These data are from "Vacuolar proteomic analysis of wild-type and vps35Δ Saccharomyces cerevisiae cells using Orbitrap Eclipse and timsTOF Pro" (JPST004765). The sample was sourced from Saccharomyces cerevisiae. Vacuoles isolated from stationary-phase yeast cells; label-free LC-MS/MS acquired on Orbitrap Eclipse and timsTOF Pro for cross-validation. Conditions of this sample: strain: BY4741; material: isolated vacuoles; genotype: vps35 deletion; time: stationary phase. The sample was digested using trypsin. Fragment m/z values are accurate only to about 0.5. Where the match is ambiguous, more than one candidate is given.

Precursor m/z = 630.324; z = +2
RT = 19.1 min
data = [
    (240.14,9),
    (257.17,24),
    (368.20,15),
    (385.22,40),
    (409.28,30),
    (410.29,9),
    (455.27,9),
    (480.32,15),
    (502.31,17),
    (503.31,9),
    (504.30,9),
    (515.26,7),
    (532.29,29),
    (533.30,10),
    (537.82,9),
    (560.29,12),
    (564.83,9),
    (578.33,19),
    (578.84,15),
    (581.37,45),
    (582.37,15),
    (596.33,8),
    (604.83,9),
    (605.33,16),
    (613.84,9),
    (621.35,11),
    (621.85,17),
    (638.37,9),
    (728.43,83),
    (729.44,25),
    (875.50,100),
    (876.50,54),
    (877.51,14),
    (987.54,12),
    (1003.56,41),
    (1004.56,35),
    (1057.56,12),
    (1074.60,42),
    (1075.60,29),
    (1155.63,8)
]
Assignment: NAAQFFTAYVK (99%)
Mods: none
Calculated monoisotopic mass: 1258.6346 Da
Intensity explained: 76%
Backbone bonds with an ion: 7 of 10
Source protein: Periplasmic acid trehalase ATH1 (ATH1, P48016)
Location: 616-626
Observed mass: 1258.633 Da
Order taken from the database: N1-A2, Y9-K11
Peak annotations: 409.28 (y3+), 480.32 (y4+), 581.37 (y5+), 728.43 (y6+), 875.50 (y7+), 1003.56 (y8+), 502.31 (y8++), 1074.60 (y9+), 537.82 (y9++), 257.17 (b3+), 385.22 (b4+), 532.29 (b5+), 1057.56 (y9-NH3+), 240.14 (b3-NH3+), 368.20 (b4-NH3+), 515.26 (b5-NH3+), 504.30 (a5+), 621.35 (prec-H2O++), 410.29 (y3+ isotope), 533.30 (b5+ isotope), 582.37 (y5+ isotope), 729.44 (y6+ isotope), 876.50 (y7+ isotope), 1075.60 (y9+ isotope)